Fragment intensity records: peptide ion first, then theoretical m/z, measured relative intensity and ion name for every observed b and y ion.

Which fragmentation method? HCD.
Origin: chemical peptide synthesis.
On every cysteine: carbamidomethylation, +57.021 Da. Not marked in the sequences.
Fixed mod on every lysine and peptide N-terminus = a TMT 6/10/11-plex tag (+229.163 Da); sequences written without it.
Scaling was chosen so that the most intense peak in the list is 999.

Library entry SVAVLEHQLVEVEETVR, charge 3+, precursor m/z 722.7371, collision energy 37
175.119 : 180 (y1)
274.187 : 30 (y2)
317.202 : 50 (b1)
375.235 : 100 (y3)
416.271 : 90 (b2)
483.285 : 549 (b7++)
487.308 : 310 (b3)
504.278 : 140 (y4)
547.314 : 839 (b8++)
586.376 : 639 (b4)
603.856 : 250 (b9++)
633.320 : 110 (y5)
653.390 : 80 (b10++)
669.854 : 80 (y11++)
699.460 : 490 (b5)
717.911 : 100 (b11++)
732.389 : 240 (y6)
734.376 : 20 (y12++)
767.446 : 20 (b12++)
828.503 : 999 (b6)
831.967 : 20 (b13++)
861.431 : 410 (y7)
960.500 : 589 (y8)
965.562 : 90 (b7)
1073.584 : 589 (y9)
1201.642 : 250 (y10)
1338.701 : 60 (y11)
1467.744 : 20 (y12)

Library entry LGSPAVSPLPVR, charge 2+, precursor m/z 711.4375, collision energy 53
175.119 : 909 (y1)
274.187 : 50 (y2)
343.254 : 549 (b1)
371.240 : 330 (y3)
400.276 : 480 (b2)
484.324 : 30 (y4)
487.308 : 999 (b3)
581.377 : 170 (y5)
584.361 : 40 (b4)
655.398 : 859 (b5)
668.409 : 70 (y6)
754.466 : 170 (b6)
767.477 : 20 (y7)
838.515 : 30 (y8)
841.498 : 110 (b7)
935.567 : 30 (y9)
1079.621 : 20 (y11)

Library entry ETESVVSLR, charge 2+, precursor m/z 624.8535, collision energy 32
175.119 : 714 (y1)
359.213 : 428 (b1)
589.303 : 285 (b3)
660.404 : 428 (y6)
676.335 : 428 (b4)
775.404 : 999 (b5)
789.446 : 143 (y7)
874.472 : 856 (b6)
890.494 : 714 (y8)
961.504 : 714 (b7)

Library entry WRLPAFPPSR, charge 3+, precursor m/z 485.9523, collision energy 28
175.119 : 559 (y1)
228.632 : 290 (y4++)
262.151 : 20 (y2)
286.679 : 609 (b2++)
302.166 : 40 (y5++)
343.221 : 110 (b3++)
359.204 : 230 (y3)
386.211 : 90 (y7++)
391.747 : 50 (b4++)
416.250 : 50 (b1)
427.266 : 270 (b5++)
442.753 : 20 (y8++)
456.257 : 949 (y4)
500.800 : 999 (b6++)
520.804 : 30 (y9++)
549.327 : 240 (b7++)
572.351 : 40 (b2)
597.853 : 80 (b8++)
603.325 : 300 (y5)
641.369 : 460 (b9++)
674.362 : 170 (y6)
771.415 : 460 (y7)
853.525 : 50 (b5)
884.499 : 110 (y8)
1000.593 : 120 (b6)

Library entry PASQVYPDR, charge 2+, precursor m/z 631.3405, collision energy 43
175.119 : 999 (y1)
290.146 : 30 (y2)
327.223 : 20 (b1)
387.199 : 210 (y3)
398.260 : 130 (b2)
485.292 : 170 (b3)
550.262 : 100 (y4)
613.351 : 599 (b4)
649.330 : 50 (y5)
712.419 : 300 (b5)
777.389 : 30 (y6)
864.421 : 60 (y7)
875.482 : 90 (b6)
935.458 : 50 (y8)
1087.562 : 80 (b8)

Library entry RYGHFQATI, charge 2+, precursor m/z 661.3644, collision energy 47
132.102 : 200 (y1)
233.150 : 200 (y2)
304.187 : 60 (y3)
372.211 : 999 (b4++)
386.271 : 320 (b1)
432.245 : 440 (y4)
445.745 : 729 (b5++)
509.775 : 699 (b6++)
549.335 : 170 (b2)
606.356 : 509 (b3)
743.415 : 500 (b4)
890.483 : 140 (b5)

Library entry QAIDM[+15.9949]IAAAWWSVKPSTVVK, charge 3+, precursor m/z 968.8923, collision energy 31
358.229 : 222 (b1)
376.276 : 333 (y1)
475.344 : 111 (y2)
542.350 : 111 (b3)
608.905 : 222 (y7++)
657.377 : 333 (b4)
701.955 : 222 (y9++)
794.995 : 111 (y10++)
859.545 : 999 (y6)
888.035 : 111 (y11++)
917.496 : 111 (b6)
923.553 : 222 (y12++)
959.072 : 111 (y13++)
1023.566 : 888 (b14++)
1124.650 : 222 (y16++)
1130.608 : 222 (b9)
1182.163 : 111 (y17++)
1216.803 : 111 (y7)

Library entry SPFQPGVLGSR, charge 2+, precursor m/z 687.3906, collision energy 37
175.119 : 380 (y1)
262.151 : 50 (y2)
317.202 : 749 (b1)
319.172 : 60 (y3)
432.257 : 60 (y4)
529.293 : 60 (y10++)
531.325 : 30 (y5)
561.323 : 220 (b3)
588.346 : 50 (y6)
685.399 : 689 (y7)
689.382 : 599 (b4)
786.435 : 70 (b5)
813.458 : 130 (y8)
843.456 : 190 (b6)
942.525 : 170 (b7)
960.526 : 110 (y9)
1055.609 : 60 (b8)
1057.579 : 999 (y10)
1112.630 : 20 (b9)
1199.662 : 120 (b10)

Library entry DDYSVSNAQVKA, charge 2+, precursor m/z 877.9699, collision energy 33
345.197 : 440 (b1)
447.313 : 599 (y2)
460.224 : 999 (b2)
546.381 : 340 (y3)
623.287 : 250 (b3)
674.440 : 180 (y4)
710.319 : 410 (b4)
745.477 : 150 (y5)
809.388 : 270 (b5)
833.446 : 360 (b11++)
859.520 : 120 (y6)
896.420 : 140 (b6)
946.552 : 260 (y7)
1010.463 : 210 (b7)
1045.620 : 90 (y8)
1081.500 : 210 (b8)
1132.652 : 130 (y9)
1209.558 : 240 (b9)
1295.716 : 150 (y10)
1308.627 : 150 (b10)
1410.743 : 90 (y11)

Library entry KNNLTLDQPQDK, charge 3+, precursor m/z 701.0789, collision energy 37
294.218 : 20 (b1++)
351.239 : 50 (b2++)
358.711 : 150 (y4++)
376.276 : 470 (y1)
408.261 : 340 (b3++)
464.803 : 310 (b4++)
491.303 : 230 (y2)
515.326 : 490 (b5++)
571.869 : 140 (b6++)
587.428 : 50 (b1)
619.361 : 180 (y3)
629.382 : 999 (b7++)
693.411 : 220 (b8++)
716.414 : 719 (y4)
741.938 : 10 (b9++)
815.514 : 80 (b3)
844.473 : 90 (y5)
863.480 : 30 (b11++)
928.598 : 60 (b4)
959.500 : 100 (y6)
1029.646 : 60 (b5)
1072.584 : 50 (y7)
1142.730 : 20 (b6)
1173.631 : 40 (y8)
1257.757 : 160 (b7)
1385.815 : 50 (b8)